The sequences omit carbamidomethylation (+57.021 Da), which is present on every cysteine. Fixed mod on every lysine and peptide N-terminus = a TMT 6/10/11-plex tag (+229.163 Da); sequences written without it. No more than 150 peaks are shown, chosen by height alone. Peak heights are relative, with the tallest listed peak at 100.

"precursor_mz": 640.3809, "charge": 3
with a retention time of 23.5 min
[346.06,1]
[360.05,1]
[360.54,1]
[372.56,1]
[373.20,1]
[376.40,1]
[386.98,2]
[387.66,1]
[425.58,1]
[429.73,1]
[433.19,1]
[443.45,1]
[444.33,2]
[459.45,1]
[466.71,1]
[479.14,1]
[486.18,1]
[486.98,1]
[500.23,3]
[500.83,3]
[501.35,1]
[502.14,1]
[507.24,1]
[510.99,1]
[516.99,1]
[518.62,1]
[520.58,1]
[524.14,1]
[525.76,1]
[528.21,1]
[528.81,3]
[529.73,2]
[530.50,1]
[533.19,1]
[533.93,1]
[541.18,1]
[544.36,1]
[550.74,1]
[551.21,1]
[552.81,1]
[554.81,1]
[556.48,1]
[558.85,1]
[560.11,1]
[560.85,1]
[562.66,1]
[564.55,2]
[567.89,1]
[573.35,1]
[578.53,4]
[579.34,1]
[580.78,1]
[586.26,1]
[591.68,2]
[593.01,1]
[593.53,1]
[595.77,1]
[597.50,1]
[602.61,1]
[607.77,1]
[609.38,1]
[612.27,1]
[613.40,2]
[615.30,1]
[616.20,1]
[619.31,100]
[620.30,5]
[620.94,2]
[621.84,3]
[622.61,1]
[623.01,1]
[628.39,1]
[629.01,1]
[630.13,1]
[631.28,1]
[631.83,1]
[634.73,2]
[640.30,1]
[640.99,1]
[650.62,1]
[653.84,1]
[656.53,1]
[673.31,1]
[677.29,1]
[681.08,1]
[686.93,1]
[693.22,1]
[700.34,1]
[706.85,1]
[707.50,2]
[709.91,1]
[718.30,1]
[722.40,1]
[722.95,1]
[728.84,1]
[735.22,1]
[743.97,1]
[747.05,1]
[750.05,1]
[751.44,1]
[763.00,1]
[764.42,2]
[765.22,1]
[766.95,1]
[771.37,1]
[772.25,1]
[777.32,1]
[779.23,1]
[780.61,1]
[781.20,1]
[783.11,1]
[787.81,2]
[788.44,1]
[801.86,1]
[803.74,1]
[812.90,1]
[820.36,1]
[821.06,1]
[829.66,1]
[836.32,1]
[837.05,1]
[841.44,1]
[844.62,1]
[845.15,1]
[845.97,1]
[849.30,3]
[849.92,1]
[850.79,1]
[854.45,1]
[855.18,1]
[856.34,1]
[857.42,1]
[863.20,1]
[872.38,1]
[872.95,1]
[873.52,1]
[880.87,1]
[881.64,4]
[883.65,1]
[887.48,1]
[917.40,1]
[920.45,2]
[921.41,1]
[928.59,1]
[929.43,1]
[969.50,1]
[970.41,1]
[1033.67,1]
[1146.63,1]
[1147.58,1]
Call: KGEILGVSGLM[Oxidation]GAGR
ID confidence: 0.90
Mods: oxidation on M11
Precursor mass error: +6.9 ppm
Share of listed intensity explained: 6%
Bond coverage: 4 of 14
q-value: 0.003
Protein's organism: Escherichia coli
Precursor neutral mass: 1918.121 Da
Residues the ladder does not order: K1-L5, G9-R15
Interpreted peaks:
  500.23 b5++
  528.81 b6++
  578.53 b7++
  621.84 b8++

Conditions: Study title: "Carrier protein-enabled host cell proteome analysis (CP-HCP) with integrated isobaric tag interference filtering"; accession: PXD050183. Species of origin: Escherichia coli. Sample conditions: strain: DH5-alpha; material: cell lysate digest; medium: LB broth. Cleaved with trypsin. The mass spectrometer used was Orbitrap Fusion, with CID as the fragmentation method. Fragments were measured at unit resolution, so match them within 0.5 m/z.